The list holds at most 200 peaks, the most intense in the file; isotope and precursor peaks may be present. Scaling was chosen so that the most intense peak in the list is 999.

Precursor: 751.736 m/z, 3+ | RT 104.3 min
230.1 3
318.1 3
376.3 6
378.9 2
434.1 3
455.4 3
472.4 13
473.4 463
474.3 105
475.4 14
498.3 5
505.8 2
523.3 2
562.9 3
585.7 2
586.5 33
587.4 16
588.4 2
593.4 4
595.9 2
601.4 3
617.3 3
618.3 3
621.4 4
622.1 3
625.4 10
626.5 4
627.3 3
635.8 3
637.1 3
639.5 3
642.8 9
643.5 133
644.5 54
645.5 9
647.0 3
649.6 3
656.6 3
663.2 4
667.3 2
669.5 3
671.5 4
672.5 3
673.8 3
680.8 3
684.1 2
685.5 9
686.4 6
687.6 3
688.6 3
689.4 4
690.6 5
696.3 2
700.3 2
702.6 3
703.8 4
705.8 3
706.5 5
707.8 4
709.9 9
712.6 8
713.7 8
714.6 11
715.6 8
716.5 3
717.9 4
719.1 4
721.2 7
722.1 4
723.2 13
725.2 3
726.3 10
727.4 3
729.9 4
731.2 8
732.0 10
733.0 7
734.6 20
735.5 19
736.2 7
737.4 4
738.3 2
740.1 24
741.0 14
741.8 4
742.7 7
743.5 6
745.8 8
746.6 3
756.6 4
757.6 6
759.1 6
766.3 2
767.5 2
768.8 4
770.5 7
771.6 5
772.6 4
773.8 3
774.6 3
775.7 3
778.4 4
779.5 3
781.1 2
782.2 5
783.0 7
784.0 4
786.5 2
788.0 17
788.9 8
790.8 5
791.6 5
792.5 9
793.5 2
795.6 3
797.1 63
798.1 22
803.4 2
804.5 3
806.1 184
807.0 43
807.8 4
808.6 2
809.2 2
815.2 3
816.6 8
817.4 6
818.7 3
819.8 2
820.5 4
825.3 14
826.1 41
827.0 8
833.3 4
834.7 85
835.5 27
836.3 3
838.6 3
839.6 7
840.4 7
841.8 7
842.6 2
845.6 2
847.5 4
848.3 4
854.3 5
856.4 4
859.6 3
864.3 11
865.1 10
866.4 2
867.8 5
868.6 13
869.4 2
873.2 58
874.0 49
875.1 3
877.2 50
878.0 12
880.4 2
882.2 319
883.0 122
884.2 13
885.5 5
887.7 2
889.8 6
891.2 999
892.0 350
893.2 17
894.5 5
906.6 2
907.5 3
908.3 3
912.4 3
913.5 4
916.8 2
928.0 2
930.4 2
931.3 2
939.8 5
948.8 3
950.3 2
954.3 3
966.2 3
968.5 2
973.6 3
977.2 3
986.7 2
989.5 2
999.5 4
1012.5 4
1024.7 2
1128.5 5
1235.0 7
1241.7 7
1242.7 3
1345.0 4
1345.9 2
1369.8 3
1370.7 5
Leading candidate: HSVDGESLSSELQQLGLPK[TMT6plex], probability 65%; anything else, probability 35%
Fragment annotation: 473.4: y(2), 586.5: y(3), 643.5: y(4), 806.1: b(15)^2+, 834.7: b(16)^2+, 891.2: b(17)^2+, 797.1: b(15)-18^2+, 882.2: b(17)-18^2+, 474.3: y(2) isotope, 587.4: y(3) isotope, 644.5: y(4) isotope

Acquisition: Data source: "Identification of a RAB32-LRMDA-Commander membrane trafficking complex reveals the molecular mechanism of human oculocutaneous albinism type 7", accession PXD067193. Taxon: Homo sapiens. Experimental condition: material: GFP-trap pulldown from cultured cells; treatment: GFP-trap pull-down; method: TMT 10plex, high-pH fractionated, SPS-MS3, Proteome Discoverer result file. The sample was digested using trypsin. Peptides were fragmented with CID. Fragment masses are of low resolution, good to about 0.5 m/z.